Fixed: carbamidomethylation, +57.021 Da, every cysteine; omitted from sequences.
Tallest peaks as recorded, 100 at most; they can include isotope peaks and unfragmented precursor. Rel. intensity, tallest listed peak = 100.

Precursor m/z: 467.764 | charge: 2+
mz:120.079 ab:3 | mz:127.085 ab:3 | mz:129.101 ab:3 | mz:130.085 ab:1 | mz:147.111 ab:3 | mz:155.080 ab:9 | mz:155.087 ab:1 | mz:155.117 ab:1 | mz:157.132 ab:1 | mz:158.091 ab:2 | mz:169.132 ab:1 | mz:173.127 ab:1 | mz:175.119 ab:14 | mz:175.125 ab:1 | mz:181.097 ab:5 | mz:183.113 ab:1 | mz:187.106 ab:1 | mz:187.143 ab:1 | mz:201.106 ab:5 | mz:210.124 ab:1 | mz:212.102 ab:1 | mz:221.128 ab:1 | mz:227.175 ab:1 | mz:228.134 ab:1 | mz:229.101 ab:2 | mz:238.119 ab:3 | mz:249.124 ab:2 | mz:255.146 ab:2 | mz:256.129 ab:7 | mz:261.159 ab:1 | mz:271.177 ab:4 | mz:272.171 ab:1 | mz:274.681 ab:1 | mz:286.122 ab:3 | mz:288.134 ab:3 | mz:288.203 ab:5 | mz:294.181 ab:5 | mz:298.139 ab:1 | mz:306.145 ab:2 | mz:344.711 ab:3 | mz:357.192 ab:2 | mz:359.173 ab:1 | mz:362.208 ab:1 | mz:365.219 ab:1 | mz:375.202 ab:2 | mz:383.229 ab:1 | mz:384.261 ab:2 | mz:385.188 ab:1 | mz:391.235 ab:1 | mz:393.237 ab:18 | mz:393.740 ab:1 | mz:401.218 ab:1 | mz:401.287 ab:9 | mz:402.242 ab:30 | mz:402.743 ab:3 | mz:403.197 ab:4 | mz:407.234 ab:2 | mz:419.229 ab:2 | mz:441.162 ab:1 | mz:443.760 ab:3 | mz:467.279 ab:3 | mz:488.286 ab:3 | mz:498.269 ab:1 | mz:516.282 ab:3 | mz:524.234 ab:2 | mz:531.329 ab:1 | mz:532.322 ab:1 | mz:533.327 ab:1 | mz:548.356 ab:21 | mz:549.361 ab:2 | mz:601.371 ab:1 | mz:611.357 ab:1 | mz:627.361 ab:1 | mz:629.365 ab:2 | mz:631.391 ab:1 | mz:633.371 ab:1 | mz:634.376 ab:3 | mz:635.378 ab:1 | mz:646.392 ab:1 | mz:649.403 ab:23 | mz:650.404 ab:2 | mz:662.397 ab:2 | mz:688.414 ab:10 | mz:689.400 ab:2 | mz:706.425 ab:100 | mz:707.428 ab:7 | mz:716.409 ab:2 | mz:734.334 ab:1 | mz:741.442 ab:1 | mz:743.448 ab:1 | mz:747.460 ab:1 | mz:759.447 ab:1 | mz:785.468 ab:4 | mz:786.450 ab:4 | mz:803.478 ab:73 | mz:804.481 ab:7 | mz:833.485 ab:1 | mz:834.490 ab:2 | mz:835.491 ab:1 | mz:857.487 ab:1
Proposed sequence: MPGTFLLR (99%)
Mods: none
Elemental formula: C43H71N11O10S
Theoretical neutral mass: 933.5106 Da
Explained intensity: 83%
Species: Homo sapiens
Observed mass: 933.513 Da
Residues the ladder does not order: none
Labelled peaks:
  175.119 y1+
  288.203 y2+
  401.287 y3+
  548.356 y4+
  274.681 y4++
  649.403 y5+
  706.425 y6+
  803.478 y7+
  402.242 y7++
  229.101 b2+
  286.122 b3+
  158.091 y1-NH3+
  271.177 y2-NH3+
  384.261 y3-NH3+
  531.329 y4-NH3+
  631.391 y5-H2O+
  688.414 y6-H2O+
  689.400 y6-NH3+
  344.711 y6-H2O++
  785.468 y7-H2O+
  786.450 y7-NH3+
  393.237 y7-H2O++
  201.106 a2+
  127.085 internal-PG-CO
  155.080 internal-PG
  221.128 internal-TF-CO
  227.175 internal-LL
  238.119 internal-PGT-H2O
  249.124 internal-TF
  256.129 internal-PGT
  261.159 internal-FL
  288.134 internal-GTF-H2O
  306.145 internal-GTF
  362.208 internal-TFL
  403.197 internal-PGTF
  419.229 internal-GTFL
  516.282 internal-PGTFL
  629.365 internal-PGTFLL
  120.079 immonium F
  393.740 y7-H2O++ 13C
  402.743 y7++ 13C
  549.361 y4+ 13C
  650.404 y5+ 13C
  707.428 y6+ 13C
  804.481 y7+ 13C

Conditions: Species sampled: Homo sapiens. Recorded for this sample: clinical group: histologically normal; time: adult; material: CD8+ T cells; extract: basic reversed-phase peptide fractionation; method: basic reversed-phase fractionation, LTQ Orbitrap Elite; fraction: 03. Digestion protease: trypsin. Peptides were fragmented with HCD.